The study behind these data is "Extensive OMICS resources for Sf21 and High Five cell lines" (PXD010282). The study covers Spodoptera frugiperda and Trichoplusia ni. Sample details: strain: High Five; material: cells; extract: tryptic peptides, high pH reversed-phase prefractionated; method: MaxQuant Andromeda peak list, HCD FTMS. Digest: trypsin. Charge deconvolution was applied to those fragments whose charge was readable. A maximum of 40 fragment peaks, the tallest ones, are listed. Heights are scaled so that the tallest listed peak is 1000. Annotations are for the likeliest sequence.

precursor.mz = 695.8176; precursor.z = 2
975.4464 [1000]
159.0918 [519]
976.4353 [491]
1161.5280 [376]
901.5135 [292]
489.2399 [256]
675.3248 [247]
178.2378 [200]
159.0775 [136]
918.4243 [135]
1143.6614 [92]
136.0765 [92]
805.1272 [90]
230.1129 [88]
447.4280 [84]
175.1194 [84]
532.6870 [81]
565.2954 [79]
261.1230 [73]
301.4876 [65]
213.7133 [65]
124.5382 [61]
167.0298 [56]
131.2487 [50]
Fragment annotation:
175.1194  y1
489.2399  y5
675.3248  y6
918.4243  y8
975.4464  y9
1161.5280  y10
159.0775  b2
230.1129  b3
159.0918  imm. W
Top candidate: SAAWGGWWAAGDR (prob. 99%)
Mods: none | Molecular formula: C64H83N19O17 | Monoisotopic mass: 1389.6214 Da | Backbone bonds with an ion: 7 of 12 | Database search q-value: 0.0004 | Protein: SH3 and multiple ankyrin repeat domains protein 3 (LOC113501644, A0A7E5WDW5) | Taxon: Trichoplusia ni | Observed mass: 1389.621 Da | Order taken from the database: S1-A2, G6-W7, A9-D12